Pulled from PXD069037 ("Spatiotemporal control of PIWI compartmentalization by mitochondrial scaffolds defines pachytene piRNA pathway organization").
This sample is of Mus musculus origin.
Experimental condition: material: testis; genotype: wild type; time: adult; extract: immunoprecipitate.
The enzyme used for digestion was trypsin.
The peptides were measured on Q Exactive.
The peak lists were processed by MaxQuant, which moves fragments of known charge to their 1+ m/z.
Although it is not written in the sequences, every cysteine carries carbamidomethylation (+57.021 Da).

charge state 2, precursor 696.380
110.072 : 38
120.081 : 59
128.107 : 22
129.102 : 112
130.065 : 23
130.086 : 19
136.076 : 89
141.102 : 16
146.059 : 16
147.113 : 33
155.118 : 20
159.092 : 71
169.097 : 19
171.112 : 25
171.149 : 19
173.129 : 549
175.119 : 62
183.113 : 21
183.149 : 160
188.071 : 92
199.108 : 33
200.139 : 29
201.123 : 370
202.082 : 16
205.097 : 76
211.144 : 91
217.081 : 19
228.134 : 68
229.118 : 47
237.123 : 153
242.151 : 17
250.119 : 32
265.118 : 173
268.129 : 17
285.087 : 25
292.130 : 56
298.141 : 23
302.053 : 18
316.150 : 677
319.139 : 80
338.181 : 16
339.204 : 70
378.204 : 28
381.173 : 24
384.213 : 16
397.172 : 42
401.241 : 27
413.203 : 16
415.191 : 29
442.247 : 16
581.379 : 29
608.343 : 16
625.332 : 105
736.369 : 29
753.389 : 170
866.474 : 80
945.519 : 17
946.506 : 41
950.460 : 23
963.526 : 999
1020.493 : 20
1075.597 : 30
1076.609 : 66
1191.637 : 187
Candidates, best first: {"SIDLPIQSSLYR": "99%"}
Modified residues: none
Formula: C62H102N16O20
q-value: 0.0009
Taxon: Mus musculus
Precursor neutral mass: 1390.745 Da
Order not shown by the fragments: S1-I2, S8-L10
Peak annotations: imm(Y) (136.076), a2+ (173.129), y1+ (175.119), b2-H2O+ (183.113), internal LP-CO (183.149), b2+ (201.123), internal LP (211.144), internal ID (229.118), internal IQ (242.151), b3-H2O+ (298.141), b3+ (316.150), y2+ (338.181), internal PIQ (339.204), y5+ (625.332), y6-NH3+ (736.369), y6+ (753.389), y7+ (866.474), y8-H2O+ (945.519), y8-NH3+ (946.506), y8+ (963.526), y9+ (1076.609), y10+ (1191.637)